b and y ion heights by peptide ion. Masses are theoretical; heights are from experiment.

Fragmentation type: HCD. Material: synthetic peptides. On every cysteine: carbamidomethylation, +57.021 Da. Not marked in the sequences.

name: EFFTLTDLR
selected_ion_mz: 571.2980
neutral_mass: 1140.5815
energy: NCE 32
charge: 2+
mz: [175.119, 277.118, 288.203, 309.184, 403.230, 424.187, 433.243, 504.278, 525.234, 617.362, 718.409, 865.478, 1012.546]
intensity: [10, 30, 100, 1, 12, 2, 1, 55, 1, 61, 82, 69, 2]
annotation: ["y1", "b2", "y2", "y5++", "y3", "b3", "y7++", "y4", "b4", "y5", "y6", "y7", "y8"]

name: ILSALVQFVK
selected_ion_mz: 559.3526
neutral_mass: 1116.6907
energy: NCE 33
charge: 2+
mz: [147.113, 227.175, 246.181, 393.250, 521.308, 620.377, 733.461, 804.498, 891.530, 1004.614]
intensity: [19, 33, 6, 8, 13, 19, 15, 16, 100, 19]
annotation: ["y1", "b2", "y2", "y3", "y4", "y5", "y6", "y7", "y8", "y9"]

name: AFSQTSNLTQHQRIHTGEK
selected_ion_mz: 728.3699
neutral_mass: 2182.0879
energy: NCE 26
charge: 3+
mz: [219.113, 306.145, 667.850, 824.929, 875.443, 875.453, 939.482, 968.527, 982.998]
intensity: [25, 10, 6, 31, 56, 56, 17, 6, 100]
annotation: ["b2", "b3", "y11++", "y14++", "b15++", "y15++", "y16++", "y8", "y17++"]